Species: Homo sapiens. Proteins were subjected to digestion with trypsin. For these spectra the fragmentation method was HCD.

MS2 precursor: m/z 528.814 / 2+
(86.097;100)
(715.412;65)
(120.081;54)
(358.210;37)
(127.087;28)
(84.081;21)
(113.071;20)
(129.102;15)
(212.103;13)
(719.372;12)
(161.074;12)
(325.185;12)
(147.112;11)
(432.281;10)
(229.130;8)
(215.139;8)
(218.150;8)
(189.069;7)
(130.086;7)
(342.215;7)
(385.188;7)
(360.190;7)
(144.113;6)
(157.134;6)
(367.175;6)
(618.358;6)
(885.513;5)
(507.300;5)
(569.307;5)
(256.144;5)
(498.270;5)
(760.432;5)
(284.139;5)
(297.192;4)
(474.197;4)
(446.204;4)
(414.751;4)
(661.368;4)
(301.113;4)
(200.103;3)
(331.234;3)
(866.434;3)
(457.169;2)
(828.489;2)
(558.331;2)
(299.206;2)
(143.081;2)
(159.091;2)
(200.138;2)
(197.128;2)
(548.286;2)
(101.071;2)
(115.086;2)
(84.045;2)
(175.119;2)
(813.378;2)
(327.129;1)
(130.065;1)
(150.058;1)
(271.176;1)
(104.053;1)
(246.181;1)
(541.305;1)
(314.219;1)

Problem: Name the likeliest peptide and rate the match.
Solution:
1) (+43.01)-KGLPWTLAK | 0.98

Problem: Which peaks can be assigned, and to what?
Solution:
Imm-K-NH3	84.081
Imm-L/I	86.097
y1-H2O	129.102
y1-NH3	130.086
a1	144.113
y1	147.112
Imm-W	159.091
int TL-H2O	197.128
y2-H2O	200.138
b2-NH3	212.103
int TL	215.139
y2	218.150
b2	229.130
int PW-CO	256.144
int PW	284.139
a3	314.219
b3-NH3	325.185
y3	331.234
b3	342.215
y6++	358.210
int PWT-H2O	367.175
int PWT	385.188
y7++	414.751
y4	432.281
int LPWT	498.270
int PWTLA	569.307
y5	618.358
y6	715.412
y7	828.489
y8	885.513